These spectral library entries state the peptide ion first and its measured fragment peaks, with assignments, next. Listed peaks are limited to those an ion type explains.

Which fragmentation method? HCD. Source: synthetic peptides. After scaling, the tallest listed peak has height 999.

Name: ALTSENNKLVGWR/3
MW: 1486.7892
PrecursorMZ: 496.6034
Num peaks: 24
157.1335 999 a2
161.0919 118 int(TS-CO)
171.0767 108 int(TS-H2O)
175.1188 235 y1
185.1283 242 b2
189.0868 134 int(TS)
217.0813 50 int(SE)
361.1971 55 y2
401.1917 62 y3-NH3
418.2193 591 y3
493.7802 76 y8^2+
517.2886 752 y4
549.7934 63 y9-NH3^2+
558.3027 61 y9^2+
593.3054 72 y10-NH3^2+
601.8171 202 y10^2+
630.3723 686 y5
643.8256 74 y11-NH3^2+
652.3414 191 y11^2+
758.4683 202 y6
872.5091 165 y7
969.5262 85 y8-NH3
986.5509 187 y8
1115.5911 79 y9
Estimated probability: 99%